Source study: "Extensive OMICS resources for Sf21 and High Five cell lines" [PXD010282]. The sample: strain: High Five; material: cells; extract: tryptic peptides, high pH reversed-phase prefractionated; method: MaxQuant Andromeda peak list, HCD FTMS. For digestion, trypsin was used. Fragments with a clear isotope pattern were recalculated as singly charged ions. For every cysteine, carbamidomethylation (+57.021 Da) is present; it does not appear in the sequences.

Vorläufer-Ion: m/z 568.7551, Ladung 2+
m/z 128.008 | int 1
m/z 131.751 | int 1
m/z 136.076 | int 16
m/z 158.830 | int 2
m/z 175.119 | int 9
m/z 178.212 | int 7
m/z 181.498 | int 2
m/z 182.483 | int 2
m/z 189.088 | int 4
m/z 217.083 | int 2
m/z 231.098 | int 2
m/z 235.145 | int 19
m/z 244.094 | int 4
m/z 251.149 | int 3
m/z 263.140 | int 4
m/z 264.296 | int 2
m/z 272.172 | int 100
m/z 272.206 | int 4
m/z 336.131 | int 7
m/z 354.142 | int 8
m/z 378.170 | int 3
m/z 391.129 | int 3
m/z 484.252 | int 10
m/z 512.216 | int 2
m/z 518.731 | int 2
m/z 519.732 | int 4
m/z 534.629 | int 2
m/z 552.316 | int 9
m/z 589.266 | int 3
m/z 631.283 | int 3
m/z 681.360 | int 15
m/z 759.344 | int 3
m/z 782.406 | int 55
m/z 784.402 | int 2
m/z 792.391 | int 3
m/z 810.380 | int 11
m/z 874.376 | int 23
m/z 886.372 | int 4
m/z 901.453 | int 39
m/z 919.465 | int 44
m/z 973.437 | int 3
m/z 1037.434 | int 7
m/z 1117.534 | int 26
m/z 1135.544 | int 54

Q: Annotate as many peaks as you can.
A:
136.076  immonium Y
175.119  y1
235.145  a2
263.140  b2
272.172  y2
378.170  b3
391.129  int. DQM(ox)
484.252  y4
589.266  b5-CH4SO
631.283  y5
759.344  y6
810.380  y7-CH4SO
874.376  y7
973.437  y8-CH4SO
1037.434  y8

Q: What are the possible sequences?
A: VYDQM(ox)PDPR
Estimated confidence: high, 99%

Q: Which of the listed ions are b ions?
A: b2 and b3.

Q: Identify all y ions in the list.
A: y1, y2, y4, y5, y6, y7 and y8.

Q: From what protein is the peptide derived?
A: Probable NADH dehydrogenase [ubiquinone] iron-sulfur protein 7, mitochondrial (LOC118269435, A0A2H1VU16, Spodoptera frugiperda), residues 134 to 142; number of other genes with the same peptide: 1.

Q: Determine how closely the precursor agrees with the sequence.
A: Against the calculated m/z of 568.7557, the error is -1.0 ppm.